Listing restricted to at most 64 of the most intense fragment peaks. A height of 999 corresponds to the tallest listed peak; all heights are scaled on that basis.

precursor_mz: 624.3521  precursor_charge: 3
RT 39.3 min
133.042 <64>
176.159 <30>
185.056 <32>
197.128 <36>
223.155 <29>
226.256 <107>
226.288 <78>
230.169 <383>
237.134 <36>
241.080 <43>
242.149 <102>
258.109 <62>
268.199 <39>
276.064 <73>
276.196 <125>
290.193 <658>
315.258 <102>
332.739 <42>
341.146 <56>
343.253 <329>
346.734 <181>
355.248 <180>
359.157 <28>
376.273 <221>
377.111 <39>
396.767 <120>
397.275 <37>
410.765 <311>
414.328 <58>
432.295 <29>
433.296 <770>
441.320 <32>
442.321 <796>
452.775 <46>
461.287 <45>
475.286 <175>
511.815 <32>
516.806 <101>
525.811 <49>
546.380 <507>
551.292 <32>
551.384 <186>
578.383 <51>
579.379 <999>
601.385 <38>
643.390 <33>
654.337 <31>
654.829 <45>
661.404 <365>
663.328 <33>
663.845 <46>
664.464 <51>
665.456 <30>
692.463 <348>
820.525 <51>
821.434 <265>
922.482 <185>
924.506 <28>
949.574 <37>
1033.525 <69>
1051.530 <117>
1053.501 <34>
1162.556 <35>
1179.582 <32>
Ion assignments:
  376.273 y1 +K[+229.1629]
  433.296 y2 +G
  546.380 y3 +L
  661.404 y4 +D
  821.434 y5 +C[+57.0215]
  922.482 y6 +T
  1051.530 y7 +E
  1179.582 y8 +Q
  343.253 b1 +[+229.1629]-I
  442.321 b2 +V
  579.379 b3 +H
  290.193 b3++
  692.463 b4 +L
  346.734 b4++
  820.525 b5 +Q
  410.765 b5++
  949.574 b6 +E
  475.286 b6++
  525.811 b7++ +T
  663.328 b9++ +C[+57.0215]D
  643.390 y4-H2O
  1033.525 y7-H2O
  1162.556 y8-NH3
  516.806 b7-H2O++
  654.337 b9-H2O++
  654.829 b9-NH3++
  315.258 a1
  414.328 a2
  551.384 a3
  664.464 a4
  237.134 int. VH
  242.149 int. LQ
  258.109 int. QE
  276.064 int. C[+57.0215]D
  341.146 int. QET-H2O
  359.157 int. QET
  377.111 int. TC[+57.0215]D
  133.042 imm(C(cam))
  230.169 whole tag
Proposed sequence: [+229.1629]-IVHLQETC[+57.0215]DLGK[+229.1629]
Est. probability: 0.99
Modified residues: a TMT 6/10/11-plex tag on the N-terminus, carbamidomethylation on C8 and a TMT 6/10/11-plex tag on K12
Calculated monoisotopic mass: 1870.0388 Da
Mass error: -2.3 ppm
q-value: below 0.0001

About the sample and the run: Taxon: Homo sapiens. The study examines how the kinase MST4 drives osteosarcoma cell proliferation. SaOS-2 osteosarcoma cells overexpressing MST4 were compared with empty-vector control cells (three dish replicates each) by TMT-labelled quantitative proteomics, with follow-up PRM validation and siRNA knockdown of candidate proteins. The peptides result from digestion with trypsin. The instrument in this experiment was Orbitrap Fusion; ions were fragmented by HCD.